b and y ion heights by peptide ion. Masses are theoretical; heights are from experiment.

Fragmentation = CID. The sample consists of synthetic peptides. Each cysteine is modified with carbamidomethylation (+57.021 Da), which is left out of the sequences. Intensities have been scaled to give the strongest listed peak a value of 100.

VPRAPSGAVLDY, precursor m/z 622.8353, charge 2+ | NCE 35
182.081 3 y1
197.128 1 b2
297.108 13 y2
333.190 1 b7(2+)
353.230 2 b3
368.709 7 b8(2+)
410.192 9 y3
418.243 13 b9(2+)
424.267 4 b4
474.785 19 b10(2+)
509.261 5 y4
521.319 1 b5
532.298 100 b11(2+)
573.301 8 y11(2+)
580.298 1 y5
608.352 2 b6
637.319 2 y6
665.373 1 b7
724.351 1 y7
736.410 17 b8
821.404 2 y8
835.478 33 b9
892.441 3 y9
948.562 23 b10
1048.542 1 y10
1063.589 7 b11
1145.595 1 y11

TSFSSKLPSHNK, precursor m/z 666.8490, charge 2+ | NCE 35
189.087 1 b2
261.156 7 y2
336.155 3 b3
376.203 7 b7(2+)
398.215 8 y3
412.243 4 y7(2+)
423.187 7 b4
424.729 1 b8(2+)
455.759 7 y8(2+)
468.245 4 b9(2+)
485.247 8 y4
499.275 18 y9(2+)
510.219 7 b5
536.775 10 b10(2+)
572.809 34 y10(2+)
582.299 100 y5
593.796 44 b11(2+)
616.325 22 y11(2+)
638.314 27 b6
695.383 39 y6
751.398 57 b7
823.478 15 y7
848.451 4 b8
910.510 15 y8
935.483 5 b9
997.543 19 y9
1072.542 26 b10
1144.611 5 y10
1186.585 8 b11

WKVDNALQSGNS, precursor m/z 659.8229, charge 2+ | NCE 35
220.093 5 y2
277.114 4 y3
315.182 14 b2
364.146 33 y4
414.224 12 b7(2+)
414.250 12 b3
478.253 2 b8(2+)
492.205 52 y5
521.769 4 b9(2+)
529.277 25 b4
550.280 3 b10(2+)
605.289 42 y6
607.302 62 b11(2+)
643.320 23 b5
676.326 12 y7
714.357 25 b6
790.369 14 y8
827.441 75 b7
905.396 8 y9
955.500 100 b8
1004.464 28 y10
1042.532 21 b9
1099.553 18 b10
1132.559 2 y11
1213.596 1 b11

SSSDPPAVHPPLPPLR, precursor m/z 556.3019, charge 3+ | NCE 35
175.071 6 b2
175.119 6 y1
193.132 1 y3(2+)
262.103 1 b3
288.203 1 y2
298.200 1 y5(2+)
377.130 20 b4
385.256 1 y3
395.253 6 y7(2+)
463.782 4 y8(2+)
474.183 2 b5
482.309 2 y4
513.316 2 y9(2+)
536.757 1 b11(2+)
548.835 1 y10(2+)
571.236 1 b6
593.299 1 b12(2+)
595.393 1 y5
597.361 18 y11(2+)
641.825 1 b13(2+)
642.273 1 b7
645.888 100 y12(2+)
690.351 1 b14(2+)
692.445 1 y6
703.401 26 y13(2+)
741.341 1 b8
746.893 39 b15(2+)
746.917 39 y14(2+)
789.498 2 y7
790.433 1 y15(2+)
878.400 1 b9
926.557 1 y8
1025.625 1 y9
1072.506 1 b11
1193.715 1 y11